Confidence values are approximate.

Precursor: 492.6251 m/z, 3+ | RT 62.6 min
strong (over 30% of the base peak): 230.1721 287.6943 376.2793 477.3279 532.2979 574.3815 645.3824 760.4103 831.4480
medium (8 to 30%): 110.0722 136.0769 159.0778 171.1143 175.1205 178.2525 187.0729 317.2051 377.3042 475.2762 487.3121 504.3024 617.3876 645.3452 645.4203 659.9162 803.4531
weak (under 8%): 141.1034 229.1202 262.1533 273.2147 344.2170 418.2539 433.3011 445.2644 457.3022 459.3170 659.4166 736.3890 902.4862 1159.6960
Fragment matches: 376.2793 -> y1 +K[+229.1629]; 477.3279 -> y2 +T; 574.3815 -> y3 +P; 287.6943 -> y3^2; 645.4203 -> y4 +A; 317.2051 -> b1 +[+229.1629]-S; 418.2539 -> b2 +T; 475.2762 -> b3 +G; 532.2979 -> b4 +G; 645.3824 -> b5 +L; 760.4103 -> b6 +N[+0.9840]; 831.4480 -> b7 +A; 902.4862 -> b8 +A; 459.3170 -> y2-H2O; 504.3024 -> a4; 617.3876 -> a5; 803.4531 -> a7; 159.0778 -> int(TG); 171.1143 -> int(GL); 187.0729 -> int(N[+0.9840]A); 229.1202 -> int(LN[+0.9840]); 230.1721 -> intact tag
Ranked matches: {"[+229.1629]-STGGLN[+0.9840]AAPTK[+229.1629]": 0.99}
Molecular formula: C58[13C]8H112N14[15N]2O21; Calculated mass: 1474.8397 Da; Error: +9.3 ppm; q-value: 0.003; Taxon: Desulfitobacterium hafniense; Order taken from the database: none

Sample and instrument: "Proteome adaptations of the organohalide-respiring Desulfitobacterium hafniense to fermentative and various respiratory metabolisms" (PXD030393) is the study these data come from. Species of origin: Desulfitobacterium hafniense DCB-2. The protease used was trypsin. Run on Orbitrap Fusion Lumos, fragmented with HCD.